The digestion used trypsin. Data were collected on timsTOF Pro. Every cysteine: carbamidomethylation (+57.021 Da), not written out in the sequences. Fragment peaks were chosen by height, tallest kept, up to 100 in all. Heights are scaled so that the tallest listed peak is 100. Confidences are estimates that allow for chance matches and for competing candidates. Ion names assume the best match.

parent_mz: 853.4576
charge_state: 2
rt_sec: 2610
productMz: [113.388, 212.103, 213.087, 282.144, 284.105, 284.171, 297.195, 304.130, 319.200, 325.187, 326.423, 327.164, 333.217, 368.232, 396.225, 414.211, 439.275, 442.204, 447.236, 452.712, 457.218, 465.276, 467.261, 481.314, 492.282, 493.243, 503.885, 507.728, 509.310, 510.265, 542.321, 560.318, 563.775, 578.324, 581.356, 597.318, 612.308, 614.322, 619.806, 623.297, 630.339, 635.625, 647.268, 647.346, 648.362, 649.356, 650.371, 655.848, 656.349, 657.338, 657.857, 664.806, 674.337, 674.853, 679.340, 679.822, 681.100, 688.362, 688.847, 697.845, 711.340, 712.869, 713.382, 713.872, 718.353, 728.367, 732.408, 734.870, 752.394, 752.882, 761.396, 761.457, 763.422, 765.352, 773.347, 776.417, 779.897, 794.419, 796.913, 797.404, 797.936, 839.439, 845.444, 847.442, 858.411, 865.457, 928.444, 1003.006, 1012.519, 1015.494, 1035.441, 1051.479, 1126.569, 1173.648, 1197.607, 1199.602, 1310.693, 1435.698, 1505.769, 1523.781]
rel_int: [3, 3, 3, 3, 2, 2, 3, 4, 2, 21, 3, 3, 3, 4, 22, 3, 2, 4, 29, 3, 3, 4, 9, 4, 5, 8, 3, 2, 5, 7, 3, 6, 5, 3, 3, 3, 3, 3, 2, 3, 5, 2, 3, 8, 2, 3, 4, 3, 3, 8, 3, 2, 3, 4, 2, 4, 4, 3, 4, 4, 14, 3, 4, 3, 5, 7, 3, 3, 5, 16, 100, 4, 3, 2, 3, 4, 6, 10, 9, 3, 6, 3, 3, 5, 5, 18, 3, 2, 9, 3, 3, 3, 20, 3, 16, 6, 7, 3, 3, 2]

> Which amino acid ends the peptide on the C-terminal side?
K, that is, lysine.

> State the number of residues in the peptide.
A total of 15 residues.

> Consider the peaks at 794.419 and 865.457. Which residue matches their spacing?
The residue matching the gap of 71.038 is alanine (A), residue mass 71.037.

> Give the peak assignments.
284.171 y2
447.236 y3
560.318 y4
647.346 y5
794.419 y6
865.457 y7
1012.519 y8
1126.569 y9
1197.607 y10
1310.693 y11
655.848 y11++
712.869 y12++
761.396 y13++
796.913 y14++
396.225 b4
509.310 b5
776.417 y6-H2O
847.442 y7-H2O
752.394 y13-H2O++
752.882 y13-NH3++
492.282 b5-NH3
368.232 a4
481.314 a5
212.103 internal-PN
325.187 internal-PNL
414.211 internal-IYH
510.265 internal-PNLAN
657.338 internal-PNLANF
656.349 y11++ isotope

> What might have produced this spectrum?
IAPNLANFAFSIYHK (firm, 99%)

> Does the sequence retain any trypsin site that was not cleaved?
Missed cleavages: none.

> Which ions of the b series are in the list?
b4 and b5.

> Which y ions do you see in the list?
y2, y3, y4, y5, y6, y7, y8, y9, y10, y11, y12, y13 and y14.

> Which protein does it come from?
Alpha-1-antiproteinase (P12725), residues 48 to 62 (other genes whose proteins hold it: 2).